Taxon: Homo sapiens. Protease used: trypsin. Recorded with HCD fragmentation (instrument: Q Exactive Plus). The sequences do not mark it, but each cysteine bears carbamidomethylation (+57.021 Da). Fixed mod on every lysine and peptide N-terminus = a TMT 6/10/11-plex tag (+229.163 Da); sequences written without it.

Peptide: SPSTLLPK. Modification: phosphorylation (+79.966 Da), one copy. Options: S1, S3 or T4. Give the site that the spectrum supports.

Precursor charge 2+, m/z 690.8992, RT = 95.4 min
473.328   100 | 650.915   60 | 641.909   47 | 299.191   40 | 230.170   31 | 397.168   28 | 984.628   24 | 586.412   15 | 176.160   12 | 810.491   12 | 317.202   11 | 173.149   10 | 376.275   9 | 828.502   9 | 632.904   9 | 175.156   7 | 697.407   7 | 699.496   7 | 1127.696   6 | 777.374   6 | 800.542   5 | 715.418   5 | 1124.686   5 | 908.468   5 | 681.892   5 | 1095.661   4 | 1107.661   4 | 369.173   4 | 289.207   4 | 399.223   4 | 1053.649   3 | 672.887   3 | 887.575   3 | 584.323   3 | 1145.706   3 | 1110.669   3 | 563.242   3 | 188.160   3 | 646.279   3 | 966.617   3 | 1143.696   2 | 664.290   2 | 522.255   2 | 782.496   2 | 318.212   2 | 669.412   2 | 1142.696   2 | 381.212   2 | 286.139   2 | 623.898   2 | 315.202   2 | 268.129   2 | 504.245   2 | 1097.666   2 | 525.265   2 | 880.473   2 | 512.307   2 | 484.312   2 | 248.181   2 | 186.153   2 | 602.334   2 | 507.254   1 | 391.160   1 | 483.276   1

Agreement with b1 at 397.168, y6 at 887.575 and y7 at 984.628 is found for S1 but not for S3. ion(s): b1 at 397.168, y5 at 800.542 and y7 at 984.628 | fits: S1 | does not fit: T4. S(ph)PSTLLPK, modified at S1.

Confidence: near certain, 99%
Fragment assignments: 230.17 (cleaved tag), 268.13 (internal PST-H2O), 286.14 (internal PST), 369.17 (a1), 376.28 (y1), 397.17 (b1), 399.22 (internal PSTL), 473.33 (y2), 483.28 (b3-H3PO4), 512.31 (internal PSTLL), 563.24 (b3-H2O), 584.32 (b4-H3PO4), 586.41 (y3), 641.91 (p-H3PO4++), 664.29 (b4-H2O), 681.89 (p-H2O++), 697.41 (b5-H3PO4), 699.50 (y4), 777.37 (b5-H2O), 800.54 (y5), 810.49 (b6-H3PO4), 880.47 (a6), 887.58 (y6), 908.47 (b6), 966.62 (y7-H2O), 984.63 (y7)